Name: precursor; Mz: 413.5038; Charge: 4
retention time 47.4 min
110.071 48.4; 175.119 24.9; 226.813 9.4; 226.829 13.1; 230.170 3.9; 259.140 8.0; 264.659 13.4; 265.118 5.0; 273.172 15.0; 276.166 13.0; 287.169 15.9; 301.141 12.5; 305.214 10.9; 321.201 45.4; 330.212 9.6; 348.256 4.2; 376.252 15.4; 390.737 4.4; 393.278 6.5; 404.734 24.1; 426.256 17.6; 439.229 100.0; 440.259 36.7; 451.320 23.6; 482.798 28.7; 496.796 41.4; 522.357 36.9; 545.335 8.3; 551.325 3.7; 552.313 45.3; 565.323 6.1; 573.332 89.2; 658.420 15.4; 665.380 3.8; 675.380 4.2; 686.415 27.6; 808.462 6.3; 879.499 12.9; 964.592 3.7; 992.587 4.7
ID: [TMTpro]-RFAEAIHAK[TMTpro], probability 0.99
Monoisotopic mass: 1649.9863 Da | Precursor mass error: -0.1 ppm | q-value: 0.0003
Assignments:
110.071 48.4 (H immonium); 175.119 24.9 (unassigned); 226.813 9.4 (unassigned); 226.829 13.1 (unassigned); 230.170 3.9 (unassigned); 259.140 8.0 (unassigned); 264.659 13.4 (unassigned); 265.118 5.0 (unassigned); 273.172 15.0 (unassigned); 276.166 13.0 (unassigned); 287.169 15.9 (unassigned); 301.141 12.5 (unassigned); 305.214 10.9 (whole tag); 321.201 45.4 (unassigned); 330.212 9.6 (y3 2+); 348.256 4.2 (unassigned); 376.252 15.4 (unassigned); 390.737 4.4 (unassigned); 393.278 6.5 (unassigned); 404.734 24.1 (b4 2+); 426.256 17.6 (unassigned); 439.229 100.0 (unassigned); 440.259 36.7 (b5 2+); 451.320 23.6 (y1); 482.798 28.7 (unassigned); 496.796 41.4 (b6 2+); 522.357 36.9 (y2); 545.335 8.3 (unassigned); 551.325 3.7 (unassigned); 552.313 45.3 (unassigned); 565.323 6.1 (b7 2+); 573.332 89.2 (unassigned); 658.420 15.4 (unassigned); 665.380 3.8 (unassigned); 675.380 4.2 (unassigned); 686.415 27.6 (unassigned); 808.462 6.3 (b4); 879.499 12.9 (b5); 964.592 3.7 (a6); 992.587 4.7 (b6)

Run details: Protein digestion was performed with trypsin. Acquired on Orbitrap Fusion Lumos.